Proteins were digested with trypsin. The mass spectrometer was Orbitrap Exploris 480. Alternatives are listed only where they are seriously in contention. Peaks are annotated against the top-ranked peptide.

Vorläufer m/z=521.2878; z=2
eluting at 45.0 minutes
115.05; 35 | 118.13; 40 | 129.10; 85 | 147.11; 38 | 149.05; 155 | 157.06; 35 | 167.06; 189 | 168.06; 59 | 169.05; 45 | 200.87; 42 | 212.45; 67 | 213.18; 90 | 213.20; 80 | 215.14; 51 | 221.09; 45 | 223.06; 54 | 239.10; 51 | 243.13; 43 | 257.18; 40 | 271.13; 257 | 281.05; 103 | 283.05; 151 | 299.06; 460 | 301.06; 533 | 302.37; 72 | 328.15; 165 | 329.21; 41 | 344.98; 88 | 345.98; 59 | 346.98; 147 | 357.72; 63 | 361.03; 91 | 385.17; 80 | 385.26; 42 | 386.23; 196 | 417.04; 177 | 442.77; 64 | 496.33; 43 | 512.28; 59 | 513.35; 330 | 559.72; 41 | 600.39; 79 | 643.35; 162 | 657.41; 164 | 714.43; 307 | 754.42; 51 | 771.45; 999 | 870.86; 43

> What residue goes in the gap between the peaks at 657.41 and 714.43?
The difference is 57.02, which corresponds to glycine (G), residue mass 57.02.

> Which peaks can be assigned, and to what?
147.11 y1 | 513.35 y4 | 600.39 y5 | 657.41 y6 | 329.21 y6++ | 714.43 y7 | 357.72 y7++ | 771.45 y8 | 386.23 y8++ | 442.77 y9++ | 271.13 b2 | 328.15 b3 | 385.17 b4 | 129.10 y1-H2O | 496.33 y4-NH3 | 754.42 y8-NH3 | 243.13 a2 | 512.28 parent-H2O++ | 115.05 int GG

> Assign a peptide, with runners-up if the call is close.
(+27.99)-EIGGGSPIRK
ID confidence: 90%